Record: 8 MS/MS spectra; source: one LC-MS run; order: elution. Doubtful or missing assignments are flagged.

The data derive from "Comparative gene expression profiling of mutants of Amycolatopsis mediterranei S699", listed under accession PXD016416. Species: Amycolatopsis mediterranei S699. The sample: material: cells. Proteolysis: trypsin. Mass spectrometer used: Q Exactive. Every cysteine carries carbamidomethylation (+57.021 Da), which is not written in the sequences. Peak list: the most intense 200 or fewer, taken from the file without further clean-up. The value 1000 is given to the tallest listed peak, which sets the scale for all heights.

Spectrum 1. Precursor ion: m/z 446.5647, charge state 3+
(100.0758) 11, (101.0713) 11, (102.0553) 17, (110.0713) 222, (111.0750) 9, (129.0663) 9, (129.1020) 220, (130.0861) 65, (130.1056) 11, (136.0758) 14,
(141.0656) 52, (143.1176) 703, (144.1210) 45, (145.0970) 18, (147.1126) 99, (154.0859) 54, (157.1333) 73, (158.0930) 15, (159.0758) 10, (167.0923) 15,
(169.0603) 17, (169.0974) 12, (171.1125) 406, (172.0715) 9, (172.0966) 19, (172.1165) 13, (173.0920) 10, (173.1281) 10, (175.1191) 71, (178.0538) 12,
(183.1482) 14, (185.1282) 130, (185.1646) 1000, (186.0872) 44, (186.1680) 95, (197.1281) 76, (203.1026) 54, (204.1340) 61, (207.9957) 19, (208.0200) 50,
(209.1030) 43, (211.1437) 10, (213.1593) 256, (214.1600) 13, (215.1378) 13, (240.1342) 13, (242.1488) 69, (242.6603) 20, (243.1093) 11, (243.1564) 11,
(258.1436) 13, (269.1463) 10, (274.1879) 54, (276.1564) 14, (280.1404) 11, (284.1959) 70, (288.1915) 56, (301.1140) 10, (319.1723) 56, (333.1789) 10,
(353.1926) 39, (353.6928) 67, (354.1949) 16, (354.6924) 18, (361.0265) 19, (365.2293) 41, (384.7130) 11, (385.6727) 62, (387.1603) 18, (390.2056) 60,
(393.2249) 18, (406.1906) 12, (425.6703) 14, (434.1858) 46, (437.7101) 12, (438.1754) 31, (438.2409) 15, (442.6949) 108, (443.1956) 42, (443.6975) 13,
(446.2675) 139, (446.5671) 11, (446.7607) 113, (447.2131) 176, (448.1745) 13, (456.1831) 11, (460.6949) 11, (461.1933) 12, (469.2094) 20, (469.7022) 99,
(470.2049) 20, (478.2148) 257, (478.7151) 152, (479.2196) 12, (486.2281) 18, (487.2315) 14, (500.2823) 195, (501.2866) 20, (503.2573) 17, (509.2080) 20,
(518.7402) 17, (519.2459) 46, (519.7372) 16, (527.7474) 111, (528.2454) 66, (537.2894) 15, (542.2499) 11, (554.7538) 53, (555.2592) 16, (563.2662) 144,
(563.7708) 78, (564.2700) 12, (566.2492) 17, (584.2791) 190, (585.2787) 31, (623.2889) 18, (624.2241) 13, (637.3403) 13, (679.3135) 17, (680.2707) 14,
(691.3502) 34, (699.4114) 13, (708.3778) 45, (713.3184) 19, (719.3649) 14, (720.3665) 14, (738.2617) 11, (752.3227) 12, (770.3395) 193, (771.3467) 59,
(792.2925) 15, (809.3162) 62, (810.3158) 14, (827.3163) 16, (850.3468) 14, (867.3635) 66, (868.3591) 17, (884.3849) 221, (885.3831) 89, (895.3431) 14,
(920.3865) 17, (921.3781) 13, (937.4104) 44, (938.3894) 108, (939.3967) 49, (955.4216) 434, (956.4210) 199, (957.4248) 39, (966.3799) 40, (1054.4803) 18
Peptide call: VIAVANGEHGNEK 99%
Peak assignments: {"147.1126": "y(1)", "276.1564": "y(2)", "584.2791": "y(5)", "713.3184": "y(6)", "770.3395": "y(7)", "385.6727": "y(7)++", "884.3849": "y(8)", "442.6949": "y(8)++", "955.4216": "y(9)", "478.2148": "y(9)++", "1054.4803": "y(10)", "527.7474": "y(10)++", "563.2662": "y(11)++", "213.1593": "b(2)", "284.1959": "b(3)", "129.1020": "y(1)-H2O", "130.0861": "y(1)-NH3", "258.1436": "y(2)-H2O", "752.3227": "y(7)-H2O", "867.3635": "y(8)-NH3", "434.1858": "y(8)-NH3++", "937.4104": "y(9)-H2O", "938.3894": "y(9)-NH3", "469.2094": "y(9)-H2O++", "469.7022": "y(9)-NH3++", "518.7402": "y(10)-H2O++", "554.7538": "y(11)-NH3++", "185.1646": "a(2)", "446.5671": "p+++", "143.1176": "internal AV-CO", "157.1333": "internal IA-CO", "158.0930": "internal AN-CO", "171.1125": "internal AV", "172.0715": "internal NG", "185.1282": "internal IA", "186.0872": "internal AN", "242.1488": "internal AVA", "243.1093": "internal ANG", "301.1140": "internal NGE", "438.1754": "internal NGEH", "102.0553": "E immonium", "110.0713": "H immonium", "111.0750": "H immonium isotope", "130.1056": "y(1)-H2O isotope", "144.1210": "internal AV-CO isotope", "172.1165": "internal AV isotope", "186.1680": "a(2) isotope", "214.1600": "b(2) isotope", "443.1956": "y(8)++ isotope", "443.6975": "y(8)++ 2nd isotope", "470.2049": "y(9)-NH3++ isotope", "478.7151": "y(9)++ isotope", "479.2196": "y(9)++ 2nd isotope", "528.2454": "y(10)++ isotope", "555.2592": "y(11)-NH3++ isotope", "563.7708": "y(11)++ isotope", "564.2700": "y(11)++ 2nd isotope", "585.2787": "y(5) isotope", "771.3467": "y(7) isotope", "868.3591": "y(8)-NH3 isotope", "885.3831": "y(8) isotope", "939.3967": "y(9)-NH3 isotope", "956.4210": "y(9) isotope", "957.4248": "y(9) 2nd isotope"}

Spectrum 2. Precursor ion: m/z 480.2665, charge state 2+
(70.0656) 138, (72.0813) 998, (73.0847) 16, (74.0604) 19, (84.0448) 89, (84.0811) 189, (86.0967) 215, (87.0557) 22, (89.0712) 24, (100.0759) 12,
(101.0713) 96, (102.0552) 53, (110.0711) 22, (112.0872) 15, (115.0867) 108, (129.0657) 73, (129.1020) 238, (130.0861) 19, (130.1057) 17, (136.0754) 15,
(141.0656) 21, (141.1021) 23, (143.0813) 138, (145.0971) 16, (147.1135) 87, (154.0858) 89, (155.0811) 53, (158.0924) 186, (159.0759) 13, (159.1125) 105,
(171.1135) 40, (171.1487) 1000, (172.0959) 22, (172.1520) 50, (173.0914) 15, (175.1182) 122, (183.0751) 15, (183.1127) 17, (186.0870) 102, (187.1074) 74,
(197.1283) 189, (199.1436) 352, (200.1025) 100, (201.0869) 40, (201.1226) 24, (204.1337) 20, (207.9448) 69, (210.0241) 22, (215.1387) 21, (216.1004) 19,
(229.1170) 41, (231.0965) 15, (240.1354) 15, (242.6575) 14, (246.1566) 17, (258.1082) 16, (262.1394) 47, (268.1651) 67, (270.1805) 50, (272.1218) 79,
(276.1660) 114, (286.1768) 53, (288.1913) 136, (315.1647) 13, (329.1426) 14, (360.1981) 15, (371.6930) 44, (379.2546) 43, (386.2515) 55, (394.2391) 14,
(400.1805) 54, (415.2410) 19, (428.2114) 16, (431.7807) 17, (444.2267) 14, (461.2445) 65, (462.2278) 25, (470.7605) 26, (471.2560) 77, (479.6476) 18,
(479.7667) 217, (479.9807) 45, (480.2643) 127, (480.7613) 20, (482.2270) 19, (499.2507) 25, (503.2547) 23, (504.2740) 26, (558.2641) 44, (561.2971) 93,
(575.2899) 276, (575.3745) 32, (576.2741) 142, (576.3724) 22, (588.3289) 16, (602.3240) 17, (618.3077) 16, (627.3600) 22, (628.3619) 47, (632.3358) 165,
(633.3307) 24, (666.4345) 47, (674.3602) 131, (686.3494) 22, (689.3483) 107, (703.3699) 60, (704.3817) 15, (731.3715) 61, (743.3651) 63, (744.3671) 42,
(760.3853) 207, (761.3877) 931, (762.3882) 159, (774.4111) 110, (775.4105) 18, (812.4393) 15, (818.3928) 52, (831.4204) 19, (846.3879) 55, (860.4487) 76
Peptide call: VVSVNTANR 99%
Peak assignments: {"175.1182": "y(1)", "360.1981": "y(3)", "461.2445": "y(4)", "575.2899": "y(5)", "674.3602": "y(6)", "761.3877": "y(7)", "860.4487": "y(8)", "199.1436": "b(2)", "286.1768": "b(3)", "158.0924": "y(1)-NH3", "558.2641": "y(5)-NH3", "268.1651": "b(3)-H2O", "171.1487": "a(2)", "471.2560": "p-H2O++", "480.2643": "p++", "145.0971": "internal TA-CO", "155.0811": "internal TA-H2O", "159.1125": "internal VS-CO", "173.0914": "internal TA", "186.0870": "internal AN", "187.1074": "internal VS", "315.1647": "internal VNT", "72.0813": "V immonium", "74.0604": "T immonium", "87.0557": "N immonium", "112.0872": "R-NH3 immonium", "73.0847": "V immonium isotope", "172.1520": "a(2) isotope", "480.7613": "p++ isotope", "762.3882": "y(7) isotope"}
Likely co-fragmented peptide: AAELNADTR/2 at m/z 480.74, with b(2) 143.0813, b(3) 272.1218, y(2) 276.1660, y(4) 462.2278, b(5) 499.2507, y(5) 576.2741, y(7) 818.3928

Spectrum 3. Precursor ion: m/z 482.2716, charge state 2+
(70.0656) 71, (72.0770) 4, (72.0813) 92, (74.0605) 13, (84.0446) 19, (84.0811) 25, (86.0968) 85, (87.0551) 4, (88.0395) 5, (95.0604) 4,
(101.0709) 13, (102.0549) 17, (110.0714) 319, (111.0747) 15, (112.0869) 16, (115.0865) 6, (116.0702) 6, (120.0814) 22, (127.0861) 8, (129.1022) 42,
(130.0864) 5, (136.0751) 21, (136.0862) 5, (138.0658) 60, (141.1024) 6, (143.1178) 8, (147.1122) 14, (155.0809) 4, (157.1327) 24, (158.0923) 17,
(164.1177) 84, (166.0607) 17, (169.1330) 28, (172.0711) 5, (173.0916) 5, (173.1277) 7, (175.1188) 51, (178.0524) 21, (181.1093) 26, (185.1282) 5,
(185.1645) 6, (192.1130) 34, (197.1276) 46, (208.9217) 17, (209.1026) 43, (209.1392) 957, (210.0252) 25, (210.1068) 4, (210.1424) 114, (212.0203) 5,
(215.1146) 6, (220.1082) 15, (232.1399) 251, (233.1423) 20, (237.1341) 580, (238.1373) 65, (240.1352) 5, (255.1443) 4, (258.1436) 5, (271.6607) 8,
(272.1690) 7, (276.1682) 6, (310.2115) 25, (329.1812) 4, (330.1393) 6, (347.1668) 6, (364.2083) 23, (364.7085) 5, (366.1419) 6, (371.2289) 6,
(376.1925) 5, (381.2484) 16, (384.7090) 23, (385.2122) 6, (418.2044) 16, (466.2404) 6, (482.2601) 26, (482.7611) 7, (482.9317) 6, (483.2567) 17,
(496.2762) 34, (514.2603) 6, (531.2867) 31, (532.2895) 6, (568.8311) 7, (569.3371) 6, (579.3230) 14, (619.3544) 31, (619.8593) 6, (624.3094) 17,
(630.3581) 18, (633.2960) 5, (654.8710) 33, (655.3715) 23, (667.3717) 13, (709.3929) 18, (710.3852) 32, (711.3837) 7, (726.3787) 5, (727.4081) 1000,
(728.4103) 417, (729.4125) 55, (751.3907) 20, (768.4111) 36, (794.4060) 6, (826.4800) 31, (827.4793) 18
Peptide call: HVPVLADGR 99%
Peak assignments: {"175.1188": "y(1)", "232.1399": "y(2)", "347.1668": "y(3)", "418.2044": "y(4)", "531.2867": "y(5)", "630.3581": "y(6)", "727.4081": "y(7)", "364.2083": "y(7)++", "826.4800": "y(8)", "237.1341": "b(2)", "158.0923": "y(1)-NH3", "215.1146": "y(2)-NH3", "330.1393": "y(3)-NH3", "514.2603": "y(5)-NH3", "709.3929": "y(7)-H2O", "710.3852": "y(7)-NH3", "209.1392": "a(2)", "157.1327": "internal LA-CO", "169.1330": "internal VP-CO", "185.1282": "internal LA", "197.1276": "internal VP", "310.2115": "internal PVL", "381.2484": "internal PVLA", "496.2762": "internal PVLAD", "70.0656": "P immonium", "72.0813": "V immonium", "86.0968": "L/I immonium", "88.0395": "D immonium", "110.0714": "H immonium", "112.0869": "R-NH3 immonium", "111.0747": "H immonium isotope", "210.1424": "a(2) isotope", "233.1423": "y(2) isotope", "238.1373": "b(2) isotope", "364.7085": "y(7)++ isotope", "532.2895": "y(5) isotope", "711.3837": "y(7)-NH3 isotope", "728.4103": "y(7) isotope", "729.4125": "y(7) 2nd isotope", "827.4793": "y(8) isotope"}

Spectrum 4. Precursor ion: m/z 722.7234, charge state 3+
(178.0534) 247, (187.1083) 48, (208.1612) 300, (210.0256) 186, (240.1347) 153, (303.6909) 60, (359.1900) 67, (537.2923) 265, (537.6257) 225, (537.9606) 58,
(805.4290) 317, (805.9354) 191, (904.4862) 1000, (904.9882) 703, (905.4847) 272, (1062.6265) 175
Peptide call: VSATPTPPASLRPSDNVVTTR 60%
Peak assignments: {"805.4290": "y(15)++", "904.4862": "y(17)++", "187.1083": "b(2)", "359.1900": "b(4)", "240.1347": "b(3)-H2O", "805.9354": "y(15)++ isotope", "904.9882": "y(17)++ isotope", "905.4847": "y(17)++ 2nd isotope"}

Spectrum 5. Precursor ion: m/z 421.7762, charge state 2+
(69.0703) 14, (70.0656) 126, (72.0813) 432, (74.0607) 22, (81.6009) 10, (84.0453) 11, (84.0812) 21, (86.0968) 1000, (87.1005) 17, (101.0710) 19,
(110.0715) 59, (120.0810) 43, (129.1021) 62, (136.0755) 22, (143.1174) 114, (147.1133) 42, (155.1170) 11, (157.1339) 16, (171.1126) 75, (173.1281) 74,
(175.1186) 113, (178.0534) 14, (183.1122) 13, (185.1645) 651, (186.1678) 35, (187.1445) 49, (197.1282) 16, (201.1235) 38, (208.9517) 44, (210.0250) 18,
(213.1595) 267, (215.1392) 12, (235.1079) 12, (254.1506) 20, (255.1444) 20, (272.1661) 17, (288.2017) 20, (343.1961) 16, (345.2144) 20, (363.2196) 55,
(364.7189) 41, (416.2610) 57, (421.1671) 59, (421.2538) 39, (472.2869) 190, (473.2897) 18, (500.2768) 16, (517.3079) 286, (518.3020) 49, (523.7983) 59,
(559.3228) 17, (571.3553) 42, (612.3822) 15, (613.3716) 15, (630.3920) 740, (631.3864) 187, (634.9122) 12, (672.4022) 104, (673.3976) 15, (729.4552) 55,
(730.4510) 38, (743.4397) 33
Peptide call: LVITQLR 99%
Peak assignments: {"175.1186": "y(1)", "288.2017": "y(2)", "416.2610": "y(3)", "517.3079": "y(4)", "630.3920": "y(5)", "729.4552": "y(6)", "213.1595": "b(2)", "500.2768": "y(4)-NH3", "612.3822": "y(5)-H2O", "613.3716": "y(5)-NH3", "185.1645": "a(2)", "187.1445": "internal IT-CO", "197.1282": "internal IT-H2O", "215.1392": "internal IT", "343.1961": "internal ITQ", "72.0813": "V immonium", "74.0607": "T immonium", "84.0453": "Q-NH3 immonium", "86.0968": "L/I immonium", "101.0710": "Q immonium", "87.1005": "L/I immonium isotope", "186.1678": "a(2) isotope"}

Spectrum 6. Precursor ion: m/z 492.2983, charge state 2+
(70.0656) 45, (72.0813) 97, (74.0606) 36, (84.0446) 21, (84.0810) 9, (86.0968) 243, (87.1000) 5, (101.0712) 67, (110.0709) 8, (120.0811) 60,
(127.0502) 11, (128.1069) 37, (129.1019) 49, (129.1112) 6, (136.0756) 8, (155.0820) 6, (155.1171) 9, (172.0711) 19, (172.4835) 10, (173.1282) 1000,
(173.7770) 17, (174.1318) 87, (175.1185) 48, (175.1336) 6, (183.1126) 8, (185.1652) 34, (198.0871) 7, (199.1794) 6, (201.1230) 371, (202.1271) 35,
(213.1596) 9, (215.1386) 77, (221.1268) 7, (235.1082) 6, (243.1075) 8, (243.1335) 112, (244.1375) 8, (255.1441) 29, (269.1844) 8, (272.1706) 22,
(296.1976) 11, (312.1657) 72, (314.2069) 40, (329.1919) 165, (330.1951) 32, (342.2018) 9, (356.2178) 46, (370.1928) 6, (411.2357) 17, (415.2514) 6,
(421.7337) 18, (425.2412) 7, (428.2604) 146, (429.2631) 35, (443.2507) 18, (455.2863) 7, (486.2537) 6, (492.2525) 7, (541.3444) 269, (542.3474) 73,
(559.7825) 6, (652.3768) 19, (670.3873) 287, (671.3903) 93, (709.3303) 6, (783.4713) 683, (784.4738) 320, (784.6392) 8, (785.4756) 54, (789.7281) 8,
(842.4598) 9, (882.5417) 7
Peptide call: TVLELVGPR 99%
Peak assignments: {"175.1185": "y(1)", "272.1706": "y(2)", "329.1919": "y(3)", "428.2604": "y(4)", "541.3444": "y(5)", "670.3873": "y(6)", "783.4713": "y(7)", "882.5417": "y(8)", "201.1230": "b(2)", "314.2069": "b(3)", "443.2507": "b(4)", "255.1441": "y(2)-NH3", "312.1657": "y(3)-NH3", "411.2357": "y(4)-NH3", "652.3768": "y(6)-H2O", "183.1126": "b(2)-H2O", "296.1976": "b(3)-H2O", "425.2412": "b(4)-H2O", "74.0606": "a(1)", "173.1282": "a(2)", "415.2514": "a(4)", "155.0820": "internal GP", "185.1652": "internal VL-CO", "213.1596": "internal VL", "215.1386": "internal LE-CO", "243.1335": "internal LE", "342.2018": "internal VLE", "356.2178": "internal LEL", "455.2863": "internal VLEL", "70.0656": "P immonium", "72.0813": "V immonium", "84.0446": "E-H2O immonium", "86.0968": "L/I immonium", "87.1000": "L/I immonium isotope", "174.1318": "a(2) isotope", "175.1336": "a(2) 2nd isotope", "202.1271": "b(2) isotope", "244.1375": "internal LE isotope", "330.1951": "y(3) isotope", "429.2631": "y(4) isotope", "542.3474": "y(5) isotope", "671.3903": "y(6) isotope", "784.4738": "y(7) isotope", "785.4756": "y(7) 2nd isotope"}

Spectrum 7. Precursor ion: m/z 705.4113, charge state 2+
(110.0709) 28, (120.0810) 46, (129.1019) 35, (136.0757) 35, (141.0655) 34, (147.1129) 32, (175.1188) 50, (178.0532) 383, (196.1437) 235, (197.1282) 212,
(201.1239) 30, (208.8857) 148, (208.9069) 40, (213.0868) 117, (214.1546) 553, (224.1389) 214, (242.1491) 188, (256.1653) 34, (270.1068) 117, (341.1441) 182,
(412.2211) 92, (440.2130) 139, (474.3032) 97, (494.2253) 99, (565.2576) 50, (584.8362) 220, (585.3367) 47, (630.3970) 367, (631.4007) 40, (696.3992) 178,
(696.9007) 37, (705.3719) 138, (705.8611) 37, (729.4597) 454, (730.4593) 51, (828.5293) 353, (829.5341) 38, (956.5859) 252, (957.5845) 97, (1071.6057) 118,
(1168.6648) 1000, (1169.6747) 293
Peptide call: QLPDGAVVGVVVTR 99%
Peak assignments: {"175.1188": "y(1)", "474.3032": "y(4)", "630.3970": "y(6)", "729.4597": "y(7)", "828.5293": "y(8)", "956.5859": "y(10)", "1071.6057": "y(11)", "1168.6648": "y(12)", "584.8362": "y(12)++", "242.1491": "b(2)", "224.1389": "b(2)-H2O", "494.2253": "b(5)-NH3", "565.2576": "b(6)-NH3", "214.1546": "a(2)", "696.3992": "p-H2O++", "201.1239": "internal VT", "213.0868": "internal PD", "256.1653": "internal VVG", "270.1068": "internal PDG", "341.1441": "internal PDGA", "440.2130": "internal PDGAV", "585.3367": "y(12)++ isotope", "631.4007": "y(6) isotope", "696.9007": "p-H2O++ isotope", "730.4593": "y(7) isotope", "829.5341": "y(8) isotope", "957.5845": "y(10) isotope", "1169.6747": "y(12) isotope"}

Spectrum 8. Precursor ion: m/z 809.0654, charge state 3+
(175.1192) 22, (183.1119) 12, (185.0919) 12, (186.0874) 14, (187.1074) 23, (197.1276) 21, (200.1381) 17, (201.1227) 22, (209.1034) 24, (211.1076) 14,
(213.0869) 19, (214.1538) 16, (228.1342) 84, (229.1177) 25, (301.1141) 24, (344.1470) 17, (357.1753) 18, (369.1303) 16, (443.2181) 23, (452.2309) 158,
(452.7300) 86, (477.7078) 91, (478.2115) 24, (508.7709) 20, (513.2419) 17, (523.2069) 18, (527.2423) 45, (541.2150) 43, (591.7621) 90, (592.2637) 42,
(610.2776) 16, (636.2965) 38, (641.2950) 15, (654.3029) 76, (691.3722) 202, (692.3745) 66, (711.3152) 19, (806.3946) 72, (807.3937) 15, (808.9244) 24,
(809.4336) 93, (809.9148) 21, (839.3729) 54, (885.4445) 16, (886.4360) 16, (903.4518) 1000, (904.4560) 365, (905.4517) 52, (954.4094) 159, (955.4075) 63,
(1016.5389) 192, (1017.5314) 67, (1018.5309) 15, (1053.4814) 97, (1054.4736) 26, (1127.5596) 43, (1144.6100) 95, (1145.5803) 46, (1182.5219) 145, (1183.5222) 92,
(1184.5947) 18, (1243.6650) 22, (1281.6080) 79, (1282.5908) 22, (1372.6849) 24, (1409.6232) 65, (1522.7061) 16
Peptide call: AHCATLGQDVEVQLPDGTSLTGR 99%
Peak assignments: {"175.1192": "y(1)", "691.3722": "y(7)", "806.3946": "y(8)", "903.4518": "y(9)", "452.2309": "y(9)++", "1016.5389": "y(10)", "508.7709": "y(10)++", "1144.6100": "y(11)", "1243.6650": "y(12)", "1372.6849": "y(13)", "886.4360": "y(17)++", "209.1034": "b(2)", "369.1303": "b(3)", "541.2150": "b(5)", "654.3029": "b(6)", "711.3152": "b(7)", "839.3729": "b(8)", "954.4094": "b(9)", "477.7078": "b(9)++", "1053.4814": "b(10)", "527.2423": "b(10)++", "1182.5219": "b(11)", "591.7621": "b(11)++", "1281.6080": "b(12)", "641.2950": "b(12)++", "1409.6232": "b(13)", "1522.7061": "b(14)", "885.4445": "y(9)-H2O", "443.2181": "y(9)-H2O++", "1127.5596": "y(11)-NH3", "523.2069": "b(5)-H2O", "636.2965": "b(6)-H2O", "183.1119": "internal SL-H2O", "185.0919": "internal PD-CO", "186.0874": "internal GQ", "200.1381": "internal VQ-CO", "201.1227": "internal SL", "211.1076": "internal VE-H2O", "213.0869": "internal PD", "228.1342": "internal VQ", "229.1177": "internal VE", "301.1141": "internal GQD", "344.1470": "internal DVE", "357.1753": "internal EVQ", "452.7300": "y(9)++ isotope", "478.2115": "b(9)++ isotope", "592.2637": "b(11)++ isotope", "692.3745": "y(7) isotope", "807.3937": "y(8) isotope", "904.4560": "y(9) isotope", "905.4517": "y(9) 2nd isotope", "955.4075": "b(9) isotope", "1183.5222": "b(11) isotope"}